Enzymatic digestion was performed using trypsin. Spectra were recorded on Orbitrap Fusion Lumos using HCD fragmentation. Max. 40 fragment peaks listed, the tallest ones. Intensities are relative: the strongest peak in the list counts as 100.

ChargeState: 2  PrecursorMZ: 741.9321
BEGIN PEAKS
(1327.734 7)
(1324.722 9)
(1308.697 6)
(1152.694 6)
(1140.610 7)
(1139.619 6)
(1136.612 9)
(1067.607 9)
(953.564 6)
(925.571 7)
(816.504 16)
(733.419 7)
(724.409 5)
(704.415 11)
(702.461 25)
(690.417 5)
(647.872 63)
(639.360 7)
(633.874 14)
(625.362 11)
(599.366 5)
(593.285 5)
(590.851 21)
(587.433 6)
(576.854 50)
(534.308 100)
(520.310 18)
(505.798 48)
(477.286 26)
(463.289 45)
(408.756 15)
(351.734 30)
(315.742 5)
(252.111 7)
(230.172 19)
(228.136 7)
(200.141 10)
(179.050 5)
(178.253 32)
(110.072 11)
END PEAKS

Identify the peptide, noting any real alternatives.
{"[TMT6plex]-K[TMT6plex]DNHGGINLG": "secure"}

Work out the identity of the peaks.
ion	m/z
immonium H	110.072
int(IN-CO)	200.141
int(IN)	228.136
intact tag	230.172
int(NH)	252.111
b5²⁺	505.798
b6²⁺	534.308
b1	587.433
b7²⁺	590.851
b8-NH3²⁺	639.360
b8²⁺	647.872
b2	702.461
b9²⁺	704.415
precursor-NH3²⁺	733.419
b3	816.504
a4	925.571
b4	953.564
b6	1067.607

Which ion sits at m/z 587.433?
m/z: 587.433 | Ion: b1 | Description: the first residue (K), charge 1+

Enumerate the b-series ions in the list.
b1, b2, b3, b4, b5, b6, b7, b8 and b9.

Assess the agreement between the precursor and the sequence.
The mass error is +9.5 ppm, as the calculated m/z is 741.9251.